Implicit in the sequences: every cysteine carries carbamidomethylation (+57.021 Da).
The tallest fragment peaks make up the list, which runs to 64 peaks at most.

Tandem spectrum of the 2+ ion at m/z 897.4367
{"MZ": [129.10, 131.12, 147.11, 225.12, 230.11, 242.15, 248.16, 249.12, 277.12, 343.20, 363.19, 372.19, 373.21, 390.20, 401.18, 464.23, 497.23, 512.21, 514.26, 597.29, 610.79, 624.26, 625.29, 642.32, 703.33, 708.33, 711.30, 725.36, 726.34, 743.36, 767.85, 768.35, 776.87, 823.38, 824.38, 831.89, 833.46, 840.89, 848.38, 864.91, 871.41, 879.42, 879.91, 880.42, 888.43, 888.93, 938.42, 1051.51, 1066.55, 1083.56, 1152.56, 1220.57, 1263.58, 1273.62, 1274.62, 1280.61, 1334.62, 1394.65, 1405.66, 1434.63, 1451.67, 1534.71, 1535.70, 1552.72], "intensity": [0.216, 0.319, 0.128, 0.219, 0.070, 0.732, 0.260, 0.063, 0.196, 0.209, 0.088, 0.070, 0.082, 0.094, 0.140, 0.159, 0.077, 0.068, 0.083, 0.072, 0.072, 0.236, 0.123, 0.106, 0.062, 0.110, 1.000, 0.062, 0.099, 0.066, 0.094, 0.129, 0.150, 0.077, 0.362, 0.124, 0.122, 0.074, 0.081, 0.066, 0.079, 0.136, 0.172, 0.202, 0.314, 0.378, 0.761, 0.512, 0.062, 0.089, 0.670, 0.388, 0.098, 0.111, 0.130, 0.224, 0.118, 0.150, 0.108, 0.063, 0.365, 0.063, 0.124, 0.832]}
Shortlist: {"IQTGNQTLNISCTDTK": 0.99}
Mods: only the fixed ones
Share of listed intensity explained: 75%
Bonds covered: 15 of 15
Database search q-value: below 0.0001
Order not fixed by the main ion series: none
Fragment annotation: 147.11 = y_1, 248.16 = y_2, 363.19 = y_3, 464.23 = y_4, 624.26 = y_5, 711.30 = y_6, 824.38 = y_7, 938.42 = y_8, 1051.51 = y_9, 1152.56 = y_10, 1280.61 = y_11, 1394.65 = y_12, 1451.67 = y_13, 726.34 = y_13++, 1552.72 = y_14, 776.87 = y_14++, 840.89 = y_15++, 242.15 = b_2, 343.20 = b_3, 514.26 = b_5, 642.32 = b_6, 129.10 = y_1-H2O, 1263.58 = y_11-NH3, 1534.71 = y_14-H2O, 1535.70 = y_14-NH3, 767.85 = y_14-H2O++, 768.35 = y_14-NH3++, 831.89 = y_15-H2O++, 225.12 = b_2-NH3, 497.23 = b_5-NH3, 625.29 = b_6-NH3, 725.36 = b_7-H2O, 1066.55 = b_10-NH3, 888.43 = parent-H2O++, 888.93 = parent-NH3++, 230.11 = internal QT, 401.18 = internal QTGN
Further peaks fit a co-eluting peptide: EFIANPYNDETKPEK, 2+, precursor 897.93. Ions: 277.12 = b_2, 390.20 = b_3, 1220.57 = y_10, 1334.62 = y_11, 1405.66 = y_12

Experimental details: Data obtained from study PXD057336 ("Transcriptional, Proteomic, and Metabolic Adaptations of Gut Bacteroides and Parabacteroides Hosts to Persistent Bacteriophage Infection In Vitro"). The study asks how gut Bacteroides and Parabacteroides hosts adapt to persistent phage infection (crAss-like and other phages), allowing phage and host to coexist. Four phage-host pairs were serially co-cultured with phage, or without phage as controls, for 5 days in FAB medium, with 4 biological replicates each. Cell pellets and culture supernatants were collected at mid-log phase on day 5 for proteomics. Protein cleavage by trypsin. Note that the data were acquired on Orbitrap Exploris 480 with HCD fragmentation.